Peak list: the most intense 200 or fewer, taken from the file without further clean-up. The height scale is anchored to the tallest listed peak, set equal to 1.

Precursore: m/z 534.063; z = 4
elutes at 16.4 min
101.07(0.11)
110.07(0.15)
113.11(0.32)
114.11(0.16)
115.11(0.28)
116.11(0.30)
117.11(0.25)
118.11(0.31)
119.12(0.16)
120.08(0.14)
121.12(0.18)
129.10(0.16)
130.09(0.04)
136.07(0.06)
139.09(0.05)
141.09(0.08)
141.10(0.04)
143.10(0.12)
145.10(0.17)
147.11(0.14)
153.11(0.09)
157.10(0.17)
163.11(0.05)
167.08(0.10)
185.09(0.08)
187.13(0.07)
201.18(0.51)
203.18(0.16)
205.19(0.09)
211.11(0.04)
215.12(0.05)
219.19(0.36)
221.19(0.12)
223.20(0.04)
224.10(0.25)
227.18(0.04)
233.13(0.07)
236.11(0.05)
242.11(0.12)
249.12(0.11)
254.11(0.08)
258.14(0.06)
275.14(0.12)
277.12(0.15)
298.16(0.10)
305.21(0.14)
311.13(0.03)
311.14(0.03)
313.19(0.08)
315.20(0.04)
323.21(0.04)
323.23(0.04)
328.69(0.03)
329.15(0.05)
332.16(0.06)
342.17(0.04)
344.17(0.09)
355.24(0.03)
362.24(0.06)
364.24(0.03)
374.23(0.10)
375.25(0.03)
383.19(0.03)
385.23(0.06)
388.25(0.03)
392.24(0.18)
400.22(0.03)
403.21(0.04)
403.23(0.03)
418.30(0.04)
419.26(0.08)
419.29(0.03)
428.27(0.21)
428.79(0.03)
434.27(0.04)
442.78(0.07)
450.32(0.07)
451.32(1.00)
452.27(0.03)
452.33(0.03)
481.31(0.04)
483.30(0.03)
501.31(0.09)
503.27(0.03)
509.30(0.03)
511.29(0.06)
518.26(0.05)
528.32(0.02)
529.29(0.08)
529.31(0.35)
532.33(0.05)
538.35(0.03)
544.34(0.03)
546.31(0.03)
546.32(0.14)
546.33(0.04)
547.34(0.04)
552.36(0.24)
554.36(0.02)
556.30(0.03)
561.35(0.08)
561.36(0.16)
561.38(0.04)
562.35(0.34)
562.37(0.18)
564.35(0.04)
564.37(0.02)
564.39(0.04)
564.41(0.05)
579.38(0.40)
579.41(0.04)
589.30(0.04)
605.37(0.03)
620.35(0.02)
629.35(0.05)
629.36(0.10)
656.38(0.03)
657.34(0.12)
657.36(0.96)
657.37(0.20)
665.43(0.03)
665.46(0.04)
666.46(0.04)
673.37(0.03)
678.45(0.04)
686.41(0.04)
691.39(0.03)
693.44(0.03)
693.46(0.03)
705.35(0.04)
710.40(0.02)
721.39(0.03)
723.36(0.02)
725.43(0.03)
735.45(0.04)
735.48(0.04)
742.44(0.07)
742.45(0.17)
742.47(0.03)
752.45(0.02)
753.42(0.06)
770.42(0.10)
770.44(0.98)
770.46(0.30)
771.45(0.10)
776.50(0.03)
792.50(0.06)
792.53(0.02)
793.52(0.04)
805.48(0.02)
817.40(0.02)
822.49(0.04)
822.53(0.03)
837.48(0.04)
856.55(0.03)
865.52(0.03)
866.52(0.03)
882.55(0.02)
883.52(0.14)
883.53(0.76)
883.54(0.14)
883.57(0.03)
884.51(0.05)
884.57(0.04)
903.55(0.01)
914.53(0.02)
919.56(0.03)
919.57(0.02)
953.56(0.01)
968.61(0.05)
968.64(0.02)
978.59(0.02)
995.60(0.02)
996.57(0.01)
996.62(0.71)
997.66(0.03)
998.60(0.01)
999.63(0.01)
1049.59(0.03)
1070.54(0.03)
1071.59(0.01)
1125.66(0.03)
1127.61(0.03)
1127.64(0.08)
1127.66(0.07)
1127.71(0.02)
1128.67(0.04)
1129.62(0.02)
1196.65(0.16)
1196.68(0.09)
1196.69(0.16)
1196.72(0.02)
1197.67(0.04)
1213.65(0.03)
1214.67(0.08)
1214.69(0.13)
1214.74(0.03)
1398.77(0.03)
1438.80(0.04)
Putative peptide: [+304.2054]-SHQLILMSPSGVQK[+304.2054] - secure, 99%
Calculated monoisotopic mass: 2132.2237 Da
Share of listed intensity explained: 54%
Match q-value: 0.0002
Protein: Probable bifunctional methylthioribulose-1-phosphate dehydratase/enolase-phosphatase E1 (Ahy_B08g092587, A0A444Y4A9)
Taxon: Arachis hypogaea
Order taken from the database: none
Annotation:
ion	m/z
imm(Q)	101.07
imm(H)	110.07
reporter ion	113.11
reporter ion	114.11
reporter ion	115.11
reporter ion	116.11
reporter ion	117.11
reporter ion	118.11
reporter ion	119.12
reporter ion	121.12
GV-CO internal	129.10
GV internal	157.10
SP-H2O internal	167.08
SP internal	185.09
PSG-H2O internal	224.10
LI internal	227.18
PSG internal	242.11
intact tag	305.21
SPSG internal	329.15
LMS internal	332.16
a1	364.24
b1	392.24
y5-NH3++	403.23
y1	451.32
a2	501.31
b2-H2O	511.29
b2	529.31
y2-H2O	561.36
y2-NH3	562.35
y2	579.38
a3	629.36
b9++	656.38
b3	657.36
y3	678.45
b10-NH3++	691.39
y4	735.48
a4	742.45
b4-H2O	752.45
b4-NH3	753.42
b4	770.44
b4 iso1	771.45
y5-NH3	805.48
y5	822.49
b5-H2O	865.52
b5-H2O iso1	866.52
b5	883.53
y6	919.56
a6	968.61
b6-H2O	978.59
b6	996.62
b7	1127.66
b7 iso1	1128.67
b8-H2O	1196.68
b8	1214.69
b10	1398.77

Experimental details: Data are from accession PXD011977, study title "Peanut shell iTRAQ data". Species sampled: Arachis hypogaea. Sample conditions: run type: fraction series; material: shell; extract: high-pH reversed-phase peptide fraction; itraq channels: mixed treatment conditions. The enzyme used for digestion was trypsin. MS/MS acquired on TripleTOF 5600.